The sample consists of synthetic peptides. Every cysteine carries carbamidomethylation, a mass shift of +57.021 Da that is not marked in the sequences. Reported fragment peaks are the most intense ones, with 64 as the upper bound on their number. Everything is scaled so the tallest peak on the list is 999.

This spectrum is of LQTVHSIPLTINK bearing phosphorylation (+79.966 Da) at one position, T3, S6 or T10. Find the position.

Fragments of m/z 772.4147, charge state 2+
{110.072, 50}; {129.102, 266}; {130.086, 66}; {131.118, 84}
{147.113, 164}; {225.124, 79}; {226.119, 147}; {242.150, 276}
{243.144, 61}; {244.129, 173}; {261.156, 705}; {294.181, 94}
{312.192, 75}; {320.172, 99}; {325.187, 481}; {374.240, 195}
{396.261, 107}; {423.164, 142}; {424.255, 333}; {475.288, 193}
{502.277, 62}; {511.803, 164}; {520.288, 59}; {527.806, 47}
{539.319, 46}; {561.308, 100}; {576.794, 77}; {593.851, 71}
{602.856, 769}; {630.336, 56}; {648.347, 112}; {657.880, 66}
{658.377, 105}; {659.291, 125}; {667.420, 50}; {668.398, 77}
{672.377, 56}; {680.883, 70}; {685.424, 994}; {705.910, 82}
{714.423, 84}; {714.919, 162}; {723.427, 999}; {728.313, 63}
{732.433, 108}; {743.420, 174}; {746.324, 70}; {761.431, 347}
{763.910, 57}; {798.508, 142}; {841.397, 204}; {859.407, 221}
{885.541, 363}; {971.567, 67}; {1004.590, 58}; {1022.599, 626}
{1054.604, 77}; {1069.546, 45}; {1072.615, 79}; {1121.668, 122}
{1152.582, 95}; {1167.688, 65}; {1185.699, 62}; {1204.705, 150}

Localization to T3 is in line with y9++ at 511.803, y8 at 885.541 and y9 at 1022.599; localization to S6 is not. Agreement with y6 at 685.424, y8 at 885.541 and y9 at 1022.599 is found for T3 but not for T10. LQT[Phospho]VHSIPLTINK, with T3 as the site.

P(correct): 0.99
Peak labels:
110.072,H immonium
129.102,y1-H2O
130.086,y1-NH3
147.113,y1
225.124,b2-NH3
242.150,b2
243.144,y2-H2O
244.129,y2-NH3
261.156,y2
294.181,internal PLT-H2O
312.192,internal PLT
325.187,b3-H3PO4
374.240,y3
423.164,b3
424.255,b4-H3PO4
475.288,y4
511.803,y9++
539.319,internal PLTIN
576.794,b10-H2O++
602.856,y11-H3PO4++
648.347,b6-H3PO4
659.291,b5
667.420,y6-H2O
668.398,y6-NH3
685.424,y6
723.427,prec-H3PO4++
728.313,b6-H2O
746.324,b6
761.431,b7-H3PO4
798.508,y7
841.397,b7-H2O
859.407,b7
885.541,y8
971.567,b9-H3PO4
1004.590,y9-H2O
1022.599,y9
1069.546,b9
1072.615,b10-H3PO4
1121.668,y10
1152.582,b10-H2O
1185.699,b11-H3PO4
1204.705,y11-H3PO4